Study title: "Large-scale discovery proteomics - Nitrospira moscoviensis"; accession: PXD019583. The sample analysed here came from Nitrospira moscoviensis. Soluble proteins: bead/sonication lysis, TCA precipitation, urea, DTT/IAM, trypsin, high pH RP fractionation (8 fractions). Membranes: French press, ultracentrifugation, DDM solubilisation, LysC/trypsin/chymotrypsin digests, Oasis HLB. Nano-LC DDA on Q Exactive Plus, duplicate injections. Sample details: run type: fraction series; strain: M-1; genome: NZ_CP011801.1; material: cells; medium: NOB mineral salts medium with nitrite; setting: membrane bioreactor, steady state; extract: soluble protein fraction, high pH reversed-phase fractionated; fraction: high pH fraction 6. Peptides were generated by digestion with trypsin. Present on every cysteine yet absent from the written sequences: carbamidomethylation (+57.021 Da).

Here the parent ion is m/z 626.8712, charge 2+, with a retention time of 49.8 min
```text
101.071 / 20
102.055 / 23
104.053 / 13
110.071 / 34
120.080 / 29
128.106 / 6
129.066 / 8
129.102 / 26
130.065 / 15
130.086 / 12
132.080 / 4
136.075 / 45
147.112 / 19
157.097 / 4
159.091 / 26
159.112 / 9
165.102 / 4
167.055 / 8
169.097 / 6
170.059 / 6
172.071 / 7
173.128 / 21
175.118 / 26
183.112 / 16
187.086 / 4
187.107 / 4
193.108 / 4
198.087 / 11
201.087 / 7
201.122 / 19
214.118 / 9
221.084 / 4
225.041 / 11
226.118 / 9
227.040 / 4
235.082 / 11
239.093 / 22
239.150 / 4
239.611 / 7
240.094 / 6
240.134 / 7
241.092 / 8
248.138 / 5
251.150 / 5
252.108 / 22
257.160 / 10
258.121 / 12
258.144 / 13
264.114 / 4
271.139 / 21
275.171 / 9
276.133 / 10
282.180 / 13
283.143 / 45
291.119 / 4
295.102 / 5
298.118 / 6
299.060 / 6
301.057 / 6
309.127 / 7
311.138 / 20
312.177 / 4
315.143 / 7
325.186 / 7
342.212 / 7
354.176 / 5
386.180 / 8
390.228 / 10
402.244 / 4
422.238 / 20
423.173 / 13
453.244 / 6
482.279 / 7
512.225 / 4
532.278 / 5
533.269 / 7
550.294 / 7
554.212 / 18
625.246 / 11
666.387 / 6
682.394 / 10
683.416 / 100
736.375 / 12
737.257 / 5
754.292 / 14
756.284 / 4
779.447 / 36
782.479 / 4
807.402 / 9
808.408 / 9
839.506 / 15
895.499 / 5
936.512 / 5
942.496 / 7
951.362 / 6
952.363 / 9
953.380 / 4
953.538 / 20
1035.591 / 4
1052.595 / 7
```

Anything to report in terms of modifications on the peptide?
No, there is none to report.

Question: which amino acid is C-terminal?
R (arginine).

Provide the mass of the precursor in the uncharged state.
It is 1251.728 Da, since (m/z − 1.00728) × 2 gives that value.

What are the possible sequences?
{"VTVNGVPALVQR": "very high, 99%"}

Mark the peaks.
immonium Q at 101.071 | a2 at 173.128 | y1 at 175.118 | b2-H2O at 183.112 | b2 at 201.122 | int. VNG at 271.139 | b3-H2O at 282.180 | int. GVPA at 325.186 | y6++ at 342.212 | y3 at 402.244 | b5-H2O at 453.244 | y6-NH3 at 666.387 | y6 at 683.416 | y7 at 782.479 | y8 at 839.506 | y10-NH3 at 1035.591
Likely co-fragmented peptide: NHGNMAEAGSVAWQFQK [z=3] - y1 at 147.112 | b2 at 252.108 | y2 at 275.171 | b3 at 309.127 | y3 at 422.238 | b4 at 423.173 | y4 at 550.294 | b5 at 554.212 | b6 at 625.246 | y5 at 736.375 | b7 at 754.292